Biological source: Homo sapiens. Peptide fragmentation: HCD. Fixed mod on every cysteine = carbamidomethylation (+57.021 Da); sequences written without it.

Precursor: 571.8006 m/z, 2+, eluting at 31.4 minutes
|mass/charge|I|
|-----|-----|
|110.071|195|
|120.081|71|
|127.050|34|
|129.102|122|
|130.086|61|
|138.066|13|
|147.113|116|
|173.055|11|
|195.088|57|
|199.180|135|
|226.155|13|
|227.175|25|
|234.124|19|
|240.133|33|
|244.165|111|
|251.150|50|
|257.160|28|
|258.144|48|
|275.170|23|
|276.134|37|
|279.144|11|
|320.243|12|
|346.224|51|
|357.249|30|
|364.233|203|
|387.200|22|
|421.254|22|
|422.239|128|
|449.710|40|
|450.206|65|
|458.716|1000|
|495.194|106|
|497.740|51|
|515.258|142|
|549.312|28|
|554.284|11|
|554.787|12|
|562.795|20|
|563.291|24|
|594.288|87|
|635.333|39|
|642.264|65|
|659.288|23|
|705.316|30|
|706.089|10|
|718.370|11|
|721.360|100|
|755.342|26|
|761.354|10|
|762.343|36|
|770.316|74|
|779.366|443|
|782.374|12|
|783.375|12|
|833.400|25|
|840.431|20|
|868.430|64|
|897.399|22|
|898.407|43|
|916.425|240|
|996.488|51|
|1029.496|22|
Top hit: ILHGQGDFQK
Estimated probability: 99%
Molecular formula: C51H79N15O15; Theoretical neutral mass: 1141.5880 Da; Precursor error: -1.2 ppm; Explained intensity: 82%; Bonds covered: 8 of 9; From protein: Alpha-protein kinase 1 (ALPK1, Q96QP1); Residues: 445-454; Taxon: Homo sapiens; Precursor neutral mass: 1141.587 Da; Residues the ladder does not order: G6-D7
Peak identities: y1 +K at 147.113, y2 +Q at 275.170, y3 +F at 422.239, y5 +GD at 594.288, y7 +GQ at 779.366, y8 +H at 916.425, y8^2 at 458.716, y9^2 +L at 515.258, b2 +IL at 227.175, b3 +H at 364.233, b4 +G at 421.254, b5 +Q at 549.312, b7 +GD at 721.360, b8 +F at 868.430, b9 +Q at 996.488, y1-H2O at 129.102, y1-NH3 at 130.086, y2-H2O at 257.160, y2-NH3 at 258.144, y6-NH3 at 705.316, y7-H2O at 761.354, y7-NH3 at 762.343, y8-H2O at 898.407, y8-H2O^2 at 449.710, y8-NH3^2 at 450.206, b3-H2O at 346.224, a2 at 199.180, a8 at 840.431, prec-H2O^2 at 562.795, prec-NH3^2 at 563.291, int. GD at 173.055, int. HG at 195.088, int. LH at 251.150, int. FQ at 276.134, imm. H at 110.071, imm. F at 120.081